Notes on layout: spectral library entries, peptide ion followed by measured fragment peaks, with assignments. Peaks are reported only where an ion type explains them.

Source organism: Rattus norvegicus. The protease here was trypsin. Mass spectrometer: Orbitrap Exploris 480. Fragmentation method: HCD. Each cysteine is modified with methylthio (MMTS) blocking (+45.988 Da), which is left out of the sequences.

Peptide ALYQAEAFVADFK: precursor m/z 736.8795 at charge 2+
120.081|77 immonium F
129.103|57 y1-H2O
130.086|34 y1-NH3
136.076|999 immonium Y
147.113|107 y1
157.134|330 a2
173.092|33 AE-CO internal
185.128|269 b2
200.102|31 QA internal
201.088|47 AE internal
277.155|29 y2-NH3
286.138|36 VAD internal
292.129|423 YQ internal
294.181|267 y2
348.194|86 b3
363.166|80 YQA internal
409.208|111 y3
433.210|36 FVAD internal
476.253|52 b4
480.246|202 y4
547.285|32 b5
554.278|130 y10-H2O²⁺
579.312|130 y5
692.848|75 y12-NH3²⁺
726.381|166 y6
728.368|70 parent-NH3²⁺
797.421|248 y7
926.461|349 y8
997.499|792 y9
1107.555|44 y10-H2O
1108.531|219 y10-NH3
1125.557|242 y10
1288.614|188 y11
Reliability: 99%